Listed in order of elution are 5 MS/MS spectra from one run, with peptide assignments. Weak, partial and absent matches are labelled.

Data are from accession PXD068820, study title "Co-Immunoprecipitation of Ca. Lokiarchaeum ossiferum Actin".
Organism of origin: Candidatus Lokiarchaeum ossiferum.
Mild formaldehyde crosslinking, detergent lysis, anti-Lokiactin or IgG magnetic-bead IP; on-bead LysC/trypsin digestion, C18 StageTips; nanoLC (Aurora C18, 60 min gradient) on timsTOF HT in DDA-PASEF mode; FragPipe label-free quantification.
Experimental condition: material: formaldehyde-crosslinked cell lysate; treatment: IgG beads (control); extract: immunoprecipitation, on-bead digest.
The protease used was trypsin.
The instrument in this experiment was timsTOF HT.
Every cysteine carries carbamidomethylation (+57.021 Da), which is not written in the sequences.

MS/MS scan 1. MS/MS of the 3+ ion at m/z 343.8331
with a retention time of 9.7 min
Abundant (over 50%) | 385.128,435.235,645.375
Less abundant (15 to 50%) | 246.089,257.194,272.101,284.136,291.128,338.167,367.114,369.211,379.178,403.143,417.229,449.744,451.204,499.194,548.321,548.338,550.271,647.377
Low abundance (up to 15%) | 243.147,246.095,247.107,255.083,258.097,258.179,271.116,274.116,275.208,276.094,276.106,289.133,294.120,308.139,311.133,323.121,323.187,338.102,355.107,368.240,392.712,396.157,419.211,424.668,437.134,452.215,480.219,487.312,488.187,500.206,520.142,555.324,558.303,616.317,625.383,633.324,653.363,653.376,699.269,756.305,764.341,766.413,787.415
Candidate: HSCPICKK, probability 45% or something else, probability 55%
Peak assignments:
  385.128 b3
  435.235 y3
  645.375 y5
  367.114 b3-H2O
  417.229 y3-H2O
  548.321 y4
  289.133 b5-H2O++
  323.187 y5++
  275.208 y2
  258.179 y2-NH3

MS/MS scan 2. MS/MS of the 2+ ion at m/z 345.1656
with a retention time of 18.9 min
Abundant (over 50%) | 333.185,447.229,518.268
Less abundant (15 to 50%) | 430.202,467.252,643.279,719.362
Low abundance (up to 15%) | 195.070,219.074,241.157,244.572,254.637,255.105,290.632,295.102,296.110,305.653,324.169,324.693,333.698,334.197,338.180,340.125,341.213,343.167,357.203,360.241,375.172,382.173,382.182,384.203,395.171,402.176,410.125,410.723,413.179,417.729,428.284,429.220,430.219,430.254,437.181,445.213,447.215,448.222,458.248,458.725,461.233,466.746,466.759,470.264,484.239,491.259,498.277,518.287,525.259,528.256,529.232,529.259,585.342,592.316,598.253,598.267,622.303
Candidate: unidentified

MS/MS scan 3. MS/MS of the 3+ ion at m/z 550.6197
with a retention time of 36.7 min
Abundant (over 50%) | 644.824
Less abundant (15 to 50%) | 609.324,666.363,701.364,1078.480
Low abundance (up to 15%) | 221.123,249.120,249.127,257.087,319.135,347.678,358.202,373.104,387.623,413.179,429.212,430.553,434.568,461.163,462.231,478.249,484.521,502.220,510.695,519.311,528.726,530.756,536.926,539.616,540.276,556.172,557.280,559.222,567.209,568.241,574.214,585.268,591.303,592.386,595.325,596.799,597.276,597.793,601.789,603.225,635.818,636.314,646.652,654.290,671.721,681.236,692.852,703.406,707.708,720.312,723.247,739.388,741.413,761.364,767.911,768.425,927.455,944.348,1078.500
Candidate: TFLPLTKEEEESAR, probability 70% or something else, probability 30%
Peak assignments:
  644.824 y11++
  701.364 y12++
  636.314 y11-NH3++
  462.231 y4
  249.120 b2
  1078.500 y9
  692.852 y12-NH3++
  530.756 y9-H2O++
  635.818 y11-H2O++
  720.312 y6

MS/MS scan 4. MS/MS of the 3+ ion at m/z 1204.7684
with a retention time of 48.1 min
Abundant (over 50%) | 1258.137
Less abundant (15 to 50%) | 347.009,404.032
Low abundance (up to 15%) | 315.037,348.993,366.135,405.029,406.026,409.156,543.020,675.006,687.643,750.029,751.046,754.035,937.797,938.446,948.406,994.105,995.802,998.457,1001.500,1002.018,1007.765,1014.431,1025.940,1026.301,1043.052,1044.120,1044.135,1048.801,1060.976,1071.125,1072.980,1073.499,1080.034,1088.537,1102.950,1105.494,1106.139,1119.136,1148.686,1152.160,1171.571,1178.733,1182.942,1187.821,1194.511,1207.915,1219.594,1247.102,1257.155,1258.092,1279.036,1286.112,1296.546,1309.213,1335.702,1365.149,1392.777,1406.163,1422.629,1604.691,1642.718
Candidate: not identified

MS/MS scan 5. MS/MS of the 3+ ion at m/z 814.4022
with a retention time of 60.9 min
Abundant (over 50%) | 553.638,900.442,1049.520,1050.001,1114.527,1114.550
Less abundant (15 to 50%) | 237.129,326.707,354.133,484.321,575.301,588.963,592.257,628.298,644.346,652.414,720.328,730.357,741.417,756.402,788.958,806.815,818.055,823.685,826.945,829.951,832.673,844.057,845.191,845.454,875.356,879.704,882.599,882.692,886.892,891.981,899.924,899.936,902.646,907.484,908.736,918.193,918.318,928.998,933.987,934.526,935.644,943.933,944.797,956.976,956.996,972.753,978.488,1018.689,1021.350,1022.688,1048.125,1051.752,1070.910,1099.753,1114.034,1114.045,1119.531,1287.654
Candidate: none found